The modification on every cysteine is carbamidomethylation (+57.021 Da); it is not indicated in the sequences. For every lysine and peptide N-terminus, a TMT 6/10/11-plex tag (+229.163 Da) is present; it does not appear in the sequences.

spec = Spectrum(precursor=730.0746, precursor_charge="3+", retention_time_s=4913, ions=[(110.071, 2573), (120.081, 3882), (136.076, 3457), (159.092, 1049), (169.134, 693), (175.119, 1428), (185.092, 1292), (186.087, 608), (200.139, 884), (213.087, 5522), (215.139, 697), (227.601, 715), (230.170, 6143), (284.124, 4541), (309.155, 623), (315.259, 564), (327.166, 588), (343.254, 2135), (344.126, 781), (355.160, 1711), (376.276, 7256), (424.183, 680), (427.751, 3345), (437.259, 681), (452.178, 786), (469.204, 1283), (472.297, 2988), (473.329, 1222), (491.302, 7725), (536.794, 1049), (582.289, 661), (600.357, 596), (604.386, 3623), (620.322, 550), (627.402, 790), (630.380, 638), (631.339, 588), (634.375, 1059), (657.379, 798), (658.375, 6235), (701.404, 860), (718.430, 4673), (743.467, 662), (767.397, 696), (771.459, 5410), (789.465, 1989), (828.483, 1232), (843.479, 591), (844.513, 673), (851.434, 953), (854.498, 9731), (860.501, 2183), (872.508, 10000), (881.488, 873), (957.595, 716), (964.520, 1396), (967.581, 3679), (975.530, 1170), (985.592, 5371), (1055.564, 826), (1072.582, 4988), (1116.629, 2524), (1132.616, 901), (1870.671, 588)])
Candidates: {"LEWLTLMPDAANLDK": "99%"}
Modified residues: only the fixed ones
Chemical formula: C94[13C]8H164N20[15N]2O28S
Precursor mass error: +0.2 ppm
Bond coverage: 14 of 14
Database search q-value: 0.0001
Protein match: Extended synaptotagmin-2 (Esyt2, Q3TZZ7)
Protein positions: 427-441
Annotated peaks:
W immonium: 159.092
internal PD-CO: 185.092
internal AN: 186.087
internal PD: 213.087
internal LT: 215.139
intact tag: 230.170
internal PDA: 284.124
a1: 315.259
b1: 343.254
internal MPD: 344.126
internal PDAA: 355.160
y1: 376.276
internal PDAAN: 469.204
b2: 472.297
y2: 491.302
y8++: 536.794
internal PDAANL: 582.289
y3: 604.386
a3: 630.380
b3: 658.375
y4-NH3: 701.404
y4: 718.430
a4: 743.467
b4: 771.459
y5: 789.465
y6-NH3: 843.479
a5: 844.513
b5-H2O: 854.498
y6: 860.501
b5: 872.508
a6: 957.595
b6-H2O: 967.581
y7: 975.530
b6: 985.592
y8-NH3: 1055.564
y8: 1072.582
b7: 1116.629

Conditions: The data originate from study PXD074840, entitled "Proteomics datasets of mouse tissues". The specimen is from Mus musculus. Sample conditions: strain: C57BL/6N; sex: male and female mixed in TMT set. Proteolysis was carried out with trypsin. The fragmentation method was HCD, and the measurements were made on Orbitrap Exploris 240.